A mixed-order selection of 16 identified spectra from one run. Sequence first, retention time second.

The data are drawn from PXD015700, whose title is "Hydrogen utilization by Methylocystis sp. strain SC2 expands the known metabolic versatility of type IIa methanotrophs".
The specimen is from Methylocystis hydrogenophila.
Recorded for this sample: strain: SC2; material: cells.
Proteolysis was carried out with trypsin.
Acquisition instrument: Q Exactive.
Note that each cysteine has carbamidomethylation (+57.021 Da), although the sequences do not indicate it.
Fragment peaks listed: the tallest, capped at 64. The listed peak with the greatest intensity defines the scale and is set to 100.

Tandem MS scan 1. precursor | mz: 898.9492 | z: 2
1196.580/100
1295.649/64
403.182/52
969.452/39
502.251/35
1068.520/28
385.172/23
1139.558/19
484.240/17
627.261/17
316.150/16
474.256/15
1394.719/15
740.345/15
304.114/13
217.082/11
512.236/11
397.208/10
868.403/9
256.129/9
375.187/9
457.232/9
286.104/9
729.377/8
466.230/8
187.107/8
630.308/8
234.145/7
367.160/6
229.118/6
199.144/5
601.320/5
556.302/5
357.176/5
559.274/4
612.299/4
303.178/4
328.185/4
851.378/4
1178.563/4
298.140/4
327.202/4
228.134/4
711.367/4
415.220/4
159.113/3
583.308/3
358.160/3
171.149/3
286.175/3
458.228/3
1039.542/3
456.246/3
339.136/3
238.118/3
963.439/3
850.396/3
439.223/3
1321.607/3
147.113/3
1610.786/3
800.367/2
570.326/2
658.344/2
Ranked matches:
  VSSEVVGAVTQIDDYSK (99%)
Peak annotations: 147.113: y1; 159.113: a2; 171.149: internal-VV-CO; 187.107: b2; 199.144: internal-VV; 217.082: internal-SE; 228.134: internal-VGA; 229.118: internal-EV; 234.145: y2; 256.129: b3-H2O; 286.104: internal-SSE-H2O; 298.140: internal-SEV-H2O; 304.114: internal-SSE; 316.150: internal-SEV; 327.202: internal-VVGA; 328.185: internal-EVV; 357.176: internal-QID; 375.187: a4; 385.172: b4-H2O; 397.208: y3; 403.182: b4; 415.220: internal-SEVV; 458.228: internal-TQID; 474.256: a5; 484.240: b5-H2O; 502.251: b5; 512.236: y4; 583.308: b6-H2O; 601.320: b6; 627.261: y5; 658.344: b7; 711.367: b8-H2O; 729.377: b8; 740.345: y6; 850.396: y7-H2O; 851.378: y7-NH3; 868.403: y7; 969.452: y8; 1039.542: b11-H2O; 1068.520: y9; 1139.558: y10; 1178.563: y11-H2O; 1196.580: y11; 1295.649: y12; 1394.719: y13; 1610.786: y15
Eluted at 70.2 min

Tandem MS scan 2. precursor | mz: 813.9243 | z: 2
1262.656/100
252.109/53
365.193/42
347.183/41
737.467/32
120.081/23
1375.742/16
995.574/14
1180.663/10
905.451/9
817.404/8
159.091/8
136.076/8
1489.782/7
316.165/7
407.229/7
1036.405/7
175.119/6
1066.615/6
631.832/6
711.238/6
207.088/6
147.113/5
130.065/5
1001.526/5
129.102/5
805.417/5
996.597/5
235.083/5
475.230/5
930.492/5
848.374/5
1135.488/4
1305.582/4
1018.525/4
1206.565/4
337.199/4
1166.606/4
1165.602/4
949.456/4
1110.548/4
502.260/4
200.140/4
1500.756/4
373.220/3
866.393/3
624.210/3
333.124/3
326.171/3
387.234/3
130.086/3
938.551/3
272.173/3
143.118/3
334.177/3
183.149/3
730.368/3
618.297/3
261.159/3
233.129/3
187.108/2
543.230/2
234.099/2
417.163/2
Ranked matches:
  HNIPFLSSLMQSPR (99%)
Peak annotations: 120.081: immonium F; 175.119: y1; 234.099: b2-H2O; 235.083: b2-NH3; 252.109: b2; 261.159: internal-FL; 272.173: y2; 337.199: a3; 347.183: b3-H2O; 365.193: b3; 618.297: y5; 631.832: y11++; 805.417: precursor-NH3++; 905.451: y8; 1165.602: y10; 1166.606: y10 isotope; 1262.656: y11; 1375.742: y12; 1489.782: y13
Eluted at 89.7 min

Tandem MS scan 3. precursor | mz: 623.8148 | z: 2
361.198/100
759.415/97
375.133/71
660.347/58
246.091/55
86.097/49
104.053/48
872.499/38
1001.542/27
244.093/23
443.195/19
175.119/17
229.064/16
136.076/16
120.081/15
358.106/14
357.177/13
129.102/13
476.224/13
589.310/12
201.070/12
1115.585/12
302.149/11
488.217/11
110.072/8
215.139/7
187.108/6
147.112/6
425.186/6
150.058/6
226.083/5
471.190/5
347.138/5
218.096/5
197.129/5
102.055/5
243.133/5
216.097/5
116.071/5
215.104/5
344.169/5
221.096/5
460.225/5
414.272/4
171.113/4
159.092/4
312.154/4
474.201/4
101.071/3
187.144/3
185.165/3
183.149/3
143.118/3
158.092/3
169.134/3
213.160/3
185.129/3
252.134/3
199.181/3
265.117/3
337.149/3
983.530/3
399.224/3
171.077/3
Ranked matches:
  MNEIVAIDWR (99%)
Peak annotations: 86.097: immonium L/I; 102.055: immonium E; 104.053: immonium M; 143.118: internal-VA-CO; 158.092: y1-NH3; 159.092: immonium W; 171.113: internal-VA; 175.119: y1; 185.129: internal-AI; 185.165: internal-IV-CO; 213.160: internal-IV; 215.139: internal-EI-CO; 216.097: internal-NE-CO; 218.096: a2; 226.083: internal-NE-H2O; 229.064: b2-NH3; 243.133: internal-EI; 244.093: internal-NE; 246.091: b2; 344.169: y2-NH3; 347.138: a3; 357.177: internal-NEI; 358.106: b3-NH3; 361.198: y2; 375.133: b3; 399.224: internal-VAID; 460.225: a4; 471.190: b4-NH3; 476.224: y3; 488.217: b4; 589.310: y4; 660.347: y5; 759.415: y6; 872.499: y7; 983.530: y8-H2O; 1001.542: y8; 1115.585: y9
Eluted at 79.5 min

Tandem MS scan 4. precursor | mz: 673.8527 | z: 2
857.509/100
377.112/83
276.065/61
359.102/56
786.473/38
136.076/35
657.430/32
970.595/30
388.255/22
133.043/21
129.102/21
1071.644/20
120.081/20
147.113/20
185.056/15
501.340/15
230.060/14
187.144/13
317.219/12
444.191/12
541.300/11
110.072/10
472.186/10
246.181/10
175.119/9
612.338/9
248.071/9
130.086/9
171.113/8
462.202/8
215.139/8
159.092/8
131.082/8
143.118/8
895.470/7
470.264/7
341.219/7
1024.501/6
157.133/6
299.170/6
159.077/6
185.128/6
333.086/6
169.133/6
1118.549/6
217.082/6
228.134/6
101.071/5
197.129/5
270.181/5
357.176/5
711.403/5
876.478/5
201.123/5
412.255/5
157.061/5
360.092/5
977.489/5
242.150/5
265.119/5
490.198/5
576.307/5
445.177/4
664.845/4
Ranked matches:
  CDTIAEGVIAAVK (99%)
Peak annotations: 129.102: y1-H2O; 130.086: y1-NH3; 133.043: a1; 143.118: internal-AV-CO; 147.113: y1; 157.133: internal-IA-CO; 171.113: internal-AV; 185.128: internal-IA; 187.144: internal-TI-CO; 197.129: internal-TI-H2O; 215.139: internal-TI; 217.082: internal-DT; 242.150: internal-AAV; 246.181: y2; 248.071: a2; 270.181: internal-GVI; 276.065: b2; 317.219: y3; 341.219: internal-GVIA; 357.176: internal-AEGV; 359.102: b3-H2O; 377.112: b3; 388.255: y4; 462.202: a4; 472.186: b4-H2O; 490.198: b4; 501.340: y5; 657.430: y7; 664.845: precursor-H2O++; 786.473: y8; 857.509: y9; 970.595: y10; 1071.644: y11
Eluted at 74.5 min

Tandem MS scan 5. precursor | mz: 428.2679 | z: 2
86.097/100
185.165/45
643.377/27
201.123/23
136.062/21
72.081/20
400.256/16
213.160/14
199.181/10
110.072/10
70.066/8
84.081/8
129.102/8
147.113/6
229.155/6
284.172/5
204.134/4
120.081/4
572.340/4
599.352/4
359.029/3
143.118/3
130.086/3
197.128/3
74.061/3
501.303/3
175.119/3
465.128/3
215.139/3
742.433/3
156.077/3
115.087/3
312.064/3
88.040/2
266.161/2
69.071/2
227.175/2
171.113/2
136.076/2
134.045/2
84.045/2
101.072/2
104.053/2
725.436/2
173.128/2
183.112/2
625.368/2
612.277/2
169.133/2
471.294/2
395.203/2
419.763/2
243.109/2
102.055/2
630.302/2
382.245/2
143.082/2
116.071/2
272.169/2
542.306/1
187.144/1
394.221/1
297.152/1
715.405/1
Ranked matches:
  LVAATPVGK (99%)
Peak annotations: 70.066: immonium P; 72.081: immonium V; 74.061: immonium T; 84.081: immonium K-NH3; 86.097: immonium L/I; 115.087: internal-AA-CO; 129.102: y1-H2O; 130.086: y1-NH3; 143.082: internal-AA; 143.118: internal-VA-CO; 147.113: y1; 169.133: internal-PV-CO; 171.113: internal-VA; 185.165: a2; 197.128: internal-PV; 204.134: y2; 213.160: b2; 382.245: y4-H2O; 400.256: y4; 501.303: y5; 572.340: y6; 625.368: y7-H2O; 643.377: y7
Eluted at 30.1 min

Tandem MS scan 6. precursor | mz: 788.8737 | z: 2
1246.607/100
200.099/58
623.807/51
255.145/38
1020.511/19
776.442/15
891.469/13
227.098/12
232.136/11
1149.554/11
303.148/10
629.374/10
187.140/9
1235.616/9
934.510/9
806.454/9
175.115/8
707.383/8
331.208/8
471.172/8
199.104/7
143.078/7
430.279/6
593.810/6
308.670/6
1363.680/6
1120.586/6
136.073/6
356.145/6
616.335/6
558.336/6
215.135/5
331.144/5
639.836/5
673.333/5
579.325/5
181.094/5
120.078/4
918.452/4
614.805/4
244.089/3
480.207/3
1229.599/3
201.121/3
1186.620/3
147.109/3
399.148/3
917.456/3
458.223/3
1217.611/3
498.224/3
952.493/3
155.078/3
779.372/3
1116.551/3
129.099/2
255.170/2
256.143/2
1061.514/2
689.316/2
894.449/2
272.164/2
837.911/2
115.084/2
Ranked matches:
  AAGMPEEDFAQVVGR (99%)
Peak annotations: 303.148: a4; 331.144: b4; 331.208: y3; 356.145: internal-PEE; 430.279: y4; 471.172: internal-PEED; 558.336: y5; 614.805: y11-H2O++; 623.807: y11++; 629.374: y6; 776.442: y7; 891.469: y8; 1020.511: y9; 1149.554: y10; 1246.607: y11
Eluted at 71.7 min

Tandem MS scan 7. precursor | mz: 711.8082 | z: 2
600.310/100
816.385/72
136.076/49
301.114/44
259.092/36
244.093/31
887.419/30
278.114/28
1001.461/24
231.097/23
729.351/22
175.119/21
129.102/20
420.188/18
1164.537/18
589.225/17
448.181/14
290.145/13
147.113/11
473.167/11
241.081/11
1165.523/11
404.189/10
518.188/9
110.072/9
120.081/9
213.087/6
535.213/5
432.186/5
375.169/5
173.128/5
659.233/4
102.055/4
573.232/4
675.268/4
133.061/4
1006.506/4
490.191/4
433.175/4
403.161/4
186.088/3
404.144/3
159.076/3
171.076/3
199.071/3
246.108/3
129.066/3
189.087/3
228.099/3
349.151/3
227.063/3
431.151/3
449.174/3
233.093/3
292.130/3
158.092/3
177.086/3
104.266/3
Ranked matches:
  EEYNASEPVNDR (99%)
Peak annotations: 102.055: a1; 136.076: immonium Y; 158.092: y1-NH3; 159.076: internal-AS; 175.119: y1; 186.088: internal-NA; 231.097: a2; 241.081: b2-H2O; 259.092: b2; 278.114: internal-YN; 290.145: y2; 349.151: internal-YNA; 404.144: b3-H2O; 404.189: y3; 518.188: b4-H2O; 589.225: b5-H2O; 600.310: y5; 729.351: y6; 816.385: y7; 887.419: y8; 1001.461: y9; 1164.537: y10
Eluted at 23.5 min

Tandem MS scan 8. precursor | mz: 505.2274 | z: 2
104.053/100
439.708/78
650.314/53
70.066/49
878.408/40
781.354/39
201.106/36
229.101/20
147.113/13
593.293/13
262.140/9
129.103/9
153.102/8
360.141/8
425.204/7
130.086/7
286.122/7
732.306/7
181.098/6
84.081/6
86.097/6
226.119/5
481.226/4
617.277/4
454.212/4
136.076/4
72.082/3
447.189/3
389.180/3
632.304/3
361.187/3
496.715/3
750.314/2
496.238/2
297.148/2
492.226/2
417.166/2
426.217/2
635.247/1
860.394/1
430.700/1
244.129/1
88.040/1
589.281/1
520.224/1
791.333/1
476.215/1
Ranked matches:
  MPMGPAYDK (99%)
Peak annotations: 70.066: immonium P; 84.081: immonium K-NH3; 88.040: immonium D; 104.053: immonium M; 129.103: y1-H2O; 130.086: y1-NH3; 136.076: immonium Y; 147.113: y1; 201.106: a2; 226.119: internal-GPA; 229.101: b2; 244.129: y2-H2O; 262.140: y2; 286.122: internal-PMG; 297.148: y5++; 360.141: b3; 389.180: internal-GPAY; 417.166: b4; 425.204: y3; 430.700: y8-H2O++; 439.708: y8++; 447.189: internal-PAYD; 454.212: internal-PMGPA; 496.238: y4; 496.715: precursor-NH3++; 593.293: y5; 617.277: internal-PMGPAY; 632.304: y6-H2O; 650.314: y6; 781.354: y7; 860.394: y8-H2O; 878.408: y8
Eluted at 36.0 min

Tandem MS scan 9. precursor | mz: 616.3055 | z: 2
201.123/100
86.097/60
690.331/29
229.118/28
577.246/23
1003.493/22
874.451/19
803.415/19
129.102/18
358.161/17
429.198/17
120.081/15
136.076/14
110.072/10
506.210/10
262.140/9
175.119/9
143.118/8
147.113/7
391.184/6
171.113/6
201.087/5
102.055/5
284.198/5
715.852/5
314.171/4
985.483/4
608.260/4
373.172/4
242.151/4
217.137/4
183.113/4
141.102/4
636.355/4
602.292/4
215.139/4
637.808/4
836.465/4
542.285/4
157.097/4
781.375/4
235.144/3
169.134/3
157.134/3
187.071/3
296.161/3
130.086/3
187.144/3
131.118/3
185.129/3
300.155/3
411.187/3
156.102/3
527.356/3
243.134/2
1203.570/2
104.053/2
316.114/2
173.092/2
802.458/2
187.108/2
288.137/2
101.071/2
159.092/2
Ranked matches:
  DIEALLADEDK (99%)
Peak annotations: 86.097: immonium L/I; 102.055: immonium E; 129.102: y1-H2O; 130.086: y1-NH3; 147.113: y1; 157.134: internal-AL-CO; 173.092: internal-EA-CO; 185.129: internal-AL; 187.071: internal-AD; 201.087: internal-EA; 201.123: a2; 215.139: internal-IE-CO; 229.118: b2; 243.134: internal-IE; 262.140: y2; 296.161: internal-IEA-H2O; 300.155: internal-LAD; 314.171: internal-IEA; 316.114: internal-ADE; 358.161: b3; 373.172: y3-H2O; 391.184: y3; 411.187: b4-H2O; 429.198: b4; 506.210: y4; 542.285: b5; 577.246: y5; 690.331: y6; 803.415: y7; 874.451: y8; 985.483: y9-H2O; 1003.493: y9
Eluted at 73.5 min

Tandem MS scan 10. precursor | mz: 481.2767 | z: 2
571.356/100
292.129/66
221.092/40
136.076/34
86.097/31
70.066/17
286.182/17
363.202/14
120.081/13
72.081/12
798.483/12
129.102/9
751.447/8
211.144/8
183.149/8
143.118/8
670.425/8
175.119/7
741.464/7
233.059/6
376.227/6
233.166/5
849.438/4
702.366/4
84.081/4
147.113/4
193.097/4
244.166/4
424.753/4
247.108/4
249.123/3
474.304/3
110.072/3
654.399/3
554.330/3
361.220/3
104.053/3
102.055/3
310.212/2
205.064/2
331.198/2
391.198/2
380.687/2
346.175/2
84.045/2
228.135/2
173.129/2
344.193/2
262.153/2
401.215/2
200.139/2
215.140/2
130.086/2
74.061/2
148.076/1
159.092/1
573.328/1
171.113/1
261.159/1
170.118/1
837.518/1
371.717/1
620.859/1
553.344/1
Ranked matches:
  YGAVPIVSR (99%)
Peak annotations: 70.066: immonium P; 72.081: immonium V; 86.097: immonium L/I; 136.076: immonium Y; 143.118: internal-AV-CO; 171.113: internal-AV; 175.119: y1; 183.149: internal-PI-CO; 193.097: a2; 211.144: internal-PI; 221.092: b2; 228.135: internal-GAV; 262.153: y2; 286.182: y5++; 292.129: b3; 310.212: internal-VPI; 344.193: y3-NH3; 361.220: y3; 363.202: a4; 391.198: b4; 474.304: y4; 553.344: y5-H2O; 554.330: y5-NH3; 571.356: y5; 670.425: y6; 741.464: y7; 798.483: y8
Eluted at 47.7 min

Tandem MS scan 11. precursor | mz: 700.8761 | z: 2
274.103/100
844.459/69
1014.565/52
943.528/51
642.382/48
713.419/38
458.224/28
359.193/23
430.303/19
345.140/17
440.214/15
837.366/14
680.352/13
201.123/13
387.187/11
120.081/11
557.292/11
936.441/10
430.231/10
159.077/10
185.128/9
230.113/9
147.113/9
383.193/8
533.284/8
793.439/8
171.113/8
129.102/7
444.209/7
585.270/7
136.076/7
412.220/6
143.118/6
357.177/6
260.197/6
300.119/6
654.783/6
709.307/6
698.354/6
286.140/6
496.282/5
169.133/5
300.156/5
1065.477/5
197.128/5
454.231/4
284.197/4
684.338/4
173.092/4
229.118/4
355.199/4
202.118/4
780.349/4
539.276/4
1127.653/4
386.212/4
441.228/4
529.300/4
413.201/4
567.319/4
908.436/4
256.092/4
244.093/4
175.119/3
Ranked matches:
  TGDIAVMAPDGLIK (99%)
Peak annotations: 129.102: y1-H2O; 143.118: internal-AV-CO; 147.113: y1; 159.077: b2; 171.113: internal-AV; 185.128: internal-IA; 201.123: internal-DI-CO; 229.118: internal-DI; 256.092: b3-H2O; 260.197: y2; 274.103: b3; 284.197: internal-IAV; 286.140: internal-GDI; 300.156: internal-DIA; 357.177: internal-GDIA; 359.193: a4; 383.193: internal-PDGL; 387.187: b4; 430.231: a5; 430.303: y4; 440.214: b5-H2O; 458.224: b5; 529.300: a6; 557.292: b6; 642.382: y6; 713.419: y7; 844.459: y8; 943.528: y9; 1014.565: y10; 1127.653: y11
Eluted at 77.8 min

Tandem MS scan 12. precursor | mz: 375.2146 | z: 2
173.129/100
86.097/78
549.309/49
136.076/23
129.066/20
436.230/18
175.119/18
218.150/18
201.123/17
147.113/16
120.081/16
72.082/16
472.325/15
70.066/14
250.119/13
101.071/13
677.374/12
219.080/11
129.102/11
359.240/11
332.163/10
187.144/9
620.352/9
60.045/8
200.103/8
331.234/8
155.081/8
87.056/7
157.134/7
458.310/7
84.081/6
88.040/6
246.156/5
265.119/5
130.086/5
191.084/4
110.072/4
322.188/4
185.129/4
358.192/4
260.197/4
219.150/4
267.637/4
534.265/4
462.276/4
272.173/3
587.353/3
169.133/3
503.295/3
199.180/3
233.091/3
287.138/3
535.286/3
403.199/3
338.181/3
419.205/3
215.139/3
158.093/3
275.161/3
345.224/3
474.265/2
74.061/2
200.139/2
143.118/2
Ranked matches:
  SLSMIAK (99%)
Peak annotations: 60.045: a1; 84.081: immonium K-NH3; 86.097: immonium L/I; 129.102: y1-H2O; 130.086: y1-NH3; 147.113: y1; 157.134: internal-IA-CO; 173.129: a2; 185.129: internal-IA; 191.084: internal-SM-CO; 200.139: y2-H2O; 201.123: b2; 218.150: y2; 219.080: internal-SM; 331.234: y3; 332.163: internal-LSM; 403.199: internal-SMIA; 462.276: y4; 549.309: y5
Eluted at 37.5 min

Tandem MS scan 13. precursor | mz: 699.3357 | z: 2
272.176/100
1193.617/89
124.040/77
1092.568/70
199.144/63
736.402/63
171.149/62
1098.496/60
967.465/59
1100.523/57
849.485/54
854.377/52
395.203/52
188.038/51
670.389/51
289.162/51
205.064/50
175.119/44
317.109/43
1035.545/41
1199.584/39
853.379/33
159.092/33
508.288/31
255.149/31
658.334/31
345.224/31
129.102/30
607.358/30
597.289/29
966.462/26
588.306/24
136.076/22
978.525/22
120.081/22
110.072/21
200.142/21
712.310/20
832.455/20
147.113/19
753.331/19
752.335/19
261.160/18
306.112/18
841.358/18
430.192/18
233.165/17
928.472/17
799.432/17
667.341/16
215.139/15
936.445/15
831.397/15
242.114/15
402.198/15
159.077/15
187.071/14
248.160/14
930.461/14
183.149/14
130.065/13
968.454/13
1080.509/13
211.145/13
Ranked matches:
  GM[+15.9949]TGGEIEVLGYR (90%)
Peak annotations: 136.076: immonium Y; 175.119: y1; 205.064: b2; 242.114: b3-CH4SO; 306.112: b3; 395.203: y3; 508.288: y4; 588.306: y11-H2O++; 607.358: y5; 667.341: precursor-CH4SO++; 736.402: y6; 832.455: y7-NH3; 849.485: y7; 978.525: y8; 1035.545: y9; 1092.568: y10; 1193.617: y11
Eluted at 61.5 min

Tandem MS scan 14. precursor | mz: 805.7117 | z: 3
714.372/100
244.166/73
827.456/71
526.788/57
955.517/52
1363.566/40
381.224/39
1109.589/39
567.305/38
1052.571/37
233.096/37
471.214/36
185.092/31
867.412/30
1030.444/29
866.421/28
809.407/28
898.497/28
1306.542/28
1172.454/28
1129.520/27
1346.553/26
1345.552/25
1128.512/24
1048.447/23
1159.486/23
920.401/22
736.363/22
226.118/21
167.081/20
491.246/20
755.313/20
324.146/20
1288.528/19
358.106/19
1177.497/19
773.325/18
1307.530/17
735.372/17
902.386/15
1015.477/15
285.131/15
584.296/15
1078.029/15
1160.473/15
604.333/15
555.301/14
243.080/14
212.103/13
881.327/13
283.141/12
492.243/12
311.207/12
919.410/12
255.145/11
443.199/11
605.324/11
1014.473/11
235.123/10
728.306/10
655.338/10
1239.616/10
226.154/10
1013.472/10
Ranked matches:
  EMDLFHFQEEGPGAIFWHPK (99%)
Peak annotations: 212.103: internal-GPG; 226.118: internal-PGA; 226.154: y2-H2O; 233.096: a2; 243.080: b2-H2O; 244.166: y2; 283.141: internal-GPGA; 324.146: internal-WH; 358.106: b3-H2O; 381.224: y3; 471.214: internal-FWH; 526.788: y9++; 555.301: y10++; 567.305: y4; 584.296: internal-IFWH; 714.372: y5; 755.313: b6-H2O; 773.325: b6; 827.456: y6; 898.497: y7; 902.386: b7-H2O; 920.401: b7; 955.517: y8; 1030.444: b8-H2O; 1048.447: b8; 1052.571: y9; 1078.029: y18++; 1109.589: y10; 1159.486: b9-H2O; 1160.473: b9-NH3; 1177.497: b9; 1288.528: b10-H2O; 1306.542: b10; 1345.552: b11-H2O; 1346.553: b11-H2O isotope; 1363.566: b11
Eluted at 101.3 min

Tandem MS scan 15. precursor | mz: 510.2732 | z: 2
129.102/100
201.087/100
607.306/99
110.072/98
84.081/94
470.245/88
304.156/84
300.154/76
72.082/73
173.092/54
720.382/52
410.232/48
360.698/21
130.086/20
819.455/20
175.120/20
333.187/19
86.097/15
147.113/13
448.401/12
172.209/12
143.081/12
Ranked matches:
  AEVIHHSAR (99%)
Peak annotations: 72.082: immonium V; 86.097: immonium L/I; 110.072: immonium H; 173.092: a2; 175.120: y1; 201.087: b2; 300.154: b3; 304.156: y5++; 333.187: y3; 360.698: y6++; 410.232: y7++; 470.245: y4; 607.306: y5; 720.382: y6; 819.455: y7
Eluted at 6.3 min

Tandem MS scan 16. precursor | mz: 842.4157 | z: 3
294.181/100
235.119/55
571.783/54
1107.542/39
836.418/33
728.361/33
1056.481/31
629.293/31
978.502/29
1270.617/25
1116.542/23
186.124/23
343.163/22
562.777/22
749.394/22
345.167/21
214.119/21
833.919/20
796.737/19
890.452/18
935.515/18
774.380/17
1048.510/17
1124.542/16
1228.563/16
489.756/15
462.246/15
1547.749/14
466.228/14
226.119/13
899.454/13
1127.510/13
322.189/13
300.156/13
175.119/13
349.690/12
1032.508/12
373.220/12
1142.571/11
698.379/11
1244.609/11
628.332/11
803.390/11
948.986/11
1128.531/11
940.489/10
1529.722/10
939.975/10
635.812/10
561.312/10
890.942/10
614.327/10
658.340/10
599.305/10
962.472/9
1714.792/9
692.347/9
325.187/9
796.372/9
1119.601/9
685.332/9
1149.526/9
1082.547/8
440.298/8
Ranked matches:
  HPQVHVLTDDIYEHLVYGDFK (99%)
Peak annotations: 226.119: internal-PQ; 235.119: b2; 294.181: y2; 300.156: b5++; 325.187: internal-PQV; 345.167: b3-H2O; 349.690: b6++; 462.246: b4; 466.228: y4; 489.756: y8++; 561.312: internal-PQVHV; 562.777: b10-H2O++; 571.783: b10++; 599.305: b5; 628.332: b11++; 629.293: y5; 635.812: y10++; 692.347: y11++; 698.379: b6; 728.361: y6; 774.380: b13++; 796.737: y20+++; 836.418: precursor-H2O+++; 890.452: b15-H2O++; 890.942: b15-NH3++; 899.454: b15++; 939.975: b16-H2O++; 948.986: b16++; 978.502: y8; 1032.508: y17++; 1107.542: y9; 1116.542: b19++; 1124.542: b10-H2O; 1142.571: b10; 1270.617: y10; 1529.722: b13-H2O; 1547.749: b13; 1714.792: y14
Eluted at 85.0 min